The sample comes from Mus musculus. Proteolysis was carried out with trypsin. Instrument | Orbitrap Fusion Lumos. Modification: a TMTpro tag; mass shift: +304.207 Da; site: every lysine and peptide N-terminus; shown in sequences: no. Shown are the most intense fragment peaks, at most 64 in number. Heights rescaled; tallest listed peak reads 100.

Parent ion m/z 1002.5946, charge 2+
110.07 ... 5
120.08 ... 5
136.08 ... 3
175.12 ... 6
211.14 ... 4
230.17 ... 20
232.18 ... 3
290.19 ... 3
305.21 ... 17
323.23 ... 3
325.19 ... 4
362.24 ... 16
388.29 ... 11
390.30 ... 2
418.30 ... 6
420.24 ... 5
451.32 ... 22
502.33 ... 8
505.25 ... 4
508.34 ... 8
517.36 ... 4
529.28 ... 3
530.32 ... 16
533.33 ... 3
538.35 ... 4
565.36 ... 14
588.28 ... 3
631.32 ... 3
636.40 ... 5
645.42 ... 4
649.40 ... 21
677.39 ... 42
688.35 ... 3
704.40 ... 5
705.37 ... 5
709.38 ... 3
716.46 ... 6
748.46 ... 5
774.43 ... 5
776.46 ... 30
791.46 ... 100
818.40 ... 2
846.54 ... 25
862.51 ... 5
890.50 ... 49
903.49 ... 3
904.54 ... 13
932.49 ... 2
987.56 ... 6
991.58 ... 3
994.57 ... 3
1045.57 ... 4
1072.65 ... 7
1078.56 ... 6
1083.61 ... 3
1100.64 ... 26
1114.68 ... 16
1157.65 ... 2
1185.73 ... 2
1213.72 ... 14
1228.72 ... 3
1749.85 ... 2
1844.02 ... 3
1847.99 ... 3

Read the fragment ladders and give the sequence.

Taking the precursor at m/z 1002.5946 with its charge of 2+, we get a neutral mass of 2003.175 Da.

y ladder, read from the C-terminal end, beginning with water plus a proton (19.018):
y1 451.32: +432.30 = K(+304.21)
y2 565.36: +114.04 = N
y4 791.46: +226.10 = a gap consistent with E + P
y5 904.54: +113.08 = L/I
y7 1114.68: +210.14 = a gap consistent with L/I + P
y8 1228.72: +114.04 = N
MH+ exceeds the last y ion by 775.46, corresponding to residues not identified by this step

b series | from N-terminus | start H+ (1.007):
b1 362.24: +361.23 = G with the terminal +304.21
b3 530.32: +168.08 = a gap consistent with A + P
b4 677.39: +147.07 = F
b5 776.46: +99.07 = V
b6 890.50: +114.04 = N
b7 987.56: +97.06 = P
b8 1100.64: +113.08 = L/I
b9 1213.72: +113.08 = L/I

What the steps support is G(168.08 Da)FVNPLL(226.10 Da)NK; they leave the rest open. Mass does not tell L from I, so L stands for either.

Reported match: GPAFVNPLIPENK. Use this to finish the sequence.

168.08: PA, 168.090 by calculation
226.10: PE, 226.095 by calculation
Whole peptide: calculated 2003.170 Da, measured 2003.175.

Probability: 0.99
Peak assignments: 120.08 = immonium F, 211.14 = int PL, 305.21 = tag ion, 325.19 = int NPL, 362.24 = b1, 451.32 = y1, 502.33 = a3, 529.28 = int PAFVN, 530.32 = b3, 565.36 = y2, 649.40 = a4, 677.39 = b4, 748.46 = a5, 774.43 = y4-NH3, 776.46 = b5, 791.46 = y4, 862.51 = a6, 890.50 = b6, 904.54 = y5, 987.56 = b7, 1072.65 = a8, 1083.61 = b8-NH3, 1100.64 = b8, 1114.68 = y7, 1185.73 = a9, 1213.72 = b9, 1228.72 = y8